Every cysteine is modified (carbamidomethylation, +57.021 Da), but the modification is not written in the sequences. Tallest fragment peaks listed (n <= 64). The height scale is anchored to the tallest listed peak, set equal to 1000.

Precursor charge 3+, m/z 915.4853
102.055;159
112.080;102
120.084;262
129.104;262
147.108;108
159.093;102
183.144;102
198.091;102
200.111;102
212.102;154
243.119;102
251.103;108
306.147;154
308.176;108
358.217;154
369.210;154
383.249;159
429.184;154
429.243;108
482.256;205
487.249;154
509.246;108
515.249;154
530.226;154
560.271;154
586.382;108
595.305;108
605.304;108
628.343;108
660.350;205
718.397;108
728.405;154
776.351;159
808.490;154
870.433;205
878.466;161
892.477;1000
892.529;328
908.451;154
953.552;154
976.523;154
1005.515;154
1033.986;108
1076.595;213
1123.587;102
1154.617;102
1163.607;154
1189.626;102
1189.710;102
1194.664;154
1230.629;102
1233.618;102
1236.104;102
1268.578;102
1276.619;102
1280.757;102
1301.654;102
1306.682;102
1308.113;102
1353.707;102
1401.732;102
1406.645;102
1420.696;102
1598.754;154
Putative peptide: KVVDYTTAKEFADSLAIPFLETSAK
Assignment confidence: 60%
Measured neutral mass: 2743.434 Da
Matched peaks:
102.055 imm E
120.084 imm F
129.104 y1-18
870.433 b16^2+
878.466 b8
892.477 y8
1076.595 y10
1353.707 b12

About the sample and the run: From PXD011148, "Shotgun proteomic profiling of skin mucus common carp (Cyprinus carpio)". The sample was prepared from Cyprinus carpio. Sample details: material: skin mucus; treatment: Ichthyophthirius multifiliis exposure by cohabitation; time: 9 days post-exposure; group: exposed 9 days. The peptides come from proteins digested with trypsin. The spectra were recorded on TripleTOF 5600.